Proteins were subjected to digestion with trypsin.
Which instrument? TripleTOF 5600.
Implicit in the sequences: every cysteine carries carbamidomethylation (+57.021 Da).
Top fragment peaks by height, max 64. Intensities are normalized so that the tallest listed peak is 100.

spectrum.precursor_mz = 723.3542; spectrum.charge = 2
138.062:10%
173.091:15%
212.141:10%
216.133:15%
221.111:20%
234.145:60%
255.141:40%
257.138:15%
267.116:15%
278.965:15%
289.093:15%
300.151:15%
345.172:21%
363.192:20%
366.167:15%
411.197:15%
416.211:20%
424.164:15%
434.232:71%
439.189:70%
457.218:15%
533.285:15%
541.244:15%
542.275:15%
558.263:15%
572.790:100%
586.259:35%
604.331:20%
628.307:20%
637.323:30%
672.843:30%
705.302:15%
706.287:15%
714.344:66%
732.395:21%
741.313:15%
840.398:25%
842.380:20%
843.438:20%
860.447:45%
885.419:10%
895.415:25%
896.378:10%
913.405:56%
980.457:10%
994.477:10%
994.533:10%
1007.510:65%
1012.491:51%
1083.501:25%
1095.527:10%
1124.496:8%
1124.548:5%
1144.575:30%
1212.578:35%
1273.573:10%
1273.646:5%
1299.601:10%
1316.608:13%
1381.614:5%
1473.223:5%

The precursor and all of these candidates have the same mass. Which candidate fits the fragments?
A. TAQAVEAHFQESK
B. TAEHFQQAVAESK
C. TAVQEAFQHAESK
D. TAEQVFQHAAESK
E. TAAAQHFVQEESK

B; TAEHFQQAVAESK. Matched b and y ions: 8 for A, 22 for B, 10 for C, 12 for D and 8 for E.

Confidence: secure
Peak labels: b2+ 173.091 | y2-H2O+ 216.133 | y2+ 234.145 | y3-H2O+ 345.172 | y3+ 363.192 | a4+ 411.197 | y4-H2O+ 416.211 | y4+ 434.232 | b4+ 439.189 | b8++ 457.218 | y5+ 533.285 | y10++ 572.790 | b5+ 586.259 | y6+ 604.331 | y11-H2O++ 628.307 | y11++ 637.323 | y12++ 672.843 | p-H2O++ 714.344 | y7+ 732.395 | b7+ 842.380 | y8+ 860.447 | a8+ 885.419 | b8-H2O+ 895.415 | b8-NH3+ 896.378 | b8+ 913.405 | b9-H2O+ 994.477 | y9+ 1007.510 | b9+ 1012.491 | b10+ 1083.501 | y10+ 1144.575 | b11+ 1212.578 | b12+ 1299.601